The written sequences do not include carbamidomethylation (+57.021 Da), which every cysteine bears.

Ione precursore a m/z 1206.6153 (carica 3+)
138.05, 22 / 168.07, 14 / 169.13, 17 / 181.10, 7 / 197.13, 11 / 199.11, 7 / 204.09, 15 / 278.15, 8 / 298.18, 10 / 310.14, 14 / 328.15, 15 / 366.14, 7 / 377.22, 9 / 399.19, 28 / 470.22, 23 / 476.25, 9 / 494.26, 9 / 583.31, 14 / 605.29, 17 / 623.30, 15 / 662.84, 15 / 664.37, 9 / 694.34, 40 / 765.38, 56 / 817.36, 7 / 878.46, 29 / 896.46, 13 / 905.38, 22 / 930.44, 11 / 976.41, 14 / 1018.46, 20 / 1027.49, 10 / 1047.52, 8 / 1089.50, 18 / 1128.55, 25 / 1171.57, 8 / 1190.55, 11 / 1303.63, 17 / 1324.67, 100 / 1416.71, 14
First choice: [Gln->pyro-Glu]-QALPTEAAILTLAPHSSYFDAIPVTMTMSSIVMK - 90%
Theoretical neutral mass: 3616.8231 Da; Precursor error: +0.3 ppm; Bonds covered: 13 of 33; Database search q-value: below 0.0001; Protein's organism: Mus musculus; Neutral mass: 3616.824 Da
Fragment ions:
- 169.13: int PV-CO
- 181.10: int PT-H2O
- 197.13: int PV
- 199.11: int PT
- 278.15: y(2)
- 298.18: int PVT
- 310.14: int PTE-H2O
- 328.15: int PTE
- 377.22: y(3)
- 399.19: int PTEA
- 470.22: int PTEAA
- 476.25: b(5)-H2O
- 494.26: b(5)
- 583.31: int PTEAAI
- 605.29: b(6)-H2O
- 623.30: b(6)
- 662.84: y(12)^2+
- 664.37: y(6)
- 694.34: b(7)
- 765.38: b(8)
- 878.46: b(9)
- 896.46: y(8)
- 1027.49: y(9)
- 1128.55: y(10)
- 1171.57: y(21)^2+
- 1324.67: y(12)

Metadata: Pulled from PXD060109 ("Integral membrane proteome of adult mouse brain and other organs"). Organism: Mus musculus. Label-free quantitative proteomics of integral membrane fractions from brain and other organs of adult wild-type mice, used to compare the abundance of calcium transport systems (PMCA, NCX, SERCA) across tissues. There is one run per tissue. Conditions of this sample: genotype: wild type; material: lung; extract: integral membrane fraction (carbonate-extracted); time: adult. Digested with trypsin.